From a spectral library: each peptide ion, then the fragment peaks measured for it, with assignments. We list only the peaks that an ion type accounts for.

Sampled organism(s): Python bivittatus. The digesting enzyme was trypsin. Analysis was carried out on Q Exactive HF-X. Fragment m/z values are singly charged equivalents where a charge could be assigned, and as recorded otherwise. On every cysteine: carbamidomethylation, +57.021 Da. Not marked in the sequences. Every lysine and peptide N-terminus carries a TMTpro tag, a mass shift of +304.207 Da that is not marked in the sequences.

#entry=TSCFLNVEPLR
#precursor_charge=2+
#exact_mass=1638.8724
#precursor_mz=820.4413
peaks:
1639.878; 100 <p> | 385.256; 19 <y3> | 175.119; 9 <y1> | 1234.625; 8 <y10> | 368.229; 7 <y3-17> | 1027.520; 7 <b6> | 1255.631; 7 <b8> | 800.393; 6 <b4> | 913.477; 6 <b5> | 1126.589; 5 <b7>
406.262; 4 <b1> | 653.324; 3 <b3> | 1147.594; 3 <y9> | 987.561; 3 <y8> | 840.494; 2 <y7> | 305.214; 2 <whole tag> | 514.299; 2 <y4> | 727.410; 2 <y6> | 811.438; 2 <p-18^2> | 710.384; 2 <y6-17>
613.367; 2 <y5> | 120.081; 2 <imm(F)> | 772.398; 1 <a4> | 493.293; 1 <b2> | 158.092; 1 <y1-17>
$$$$
ID confidence: very high, 99%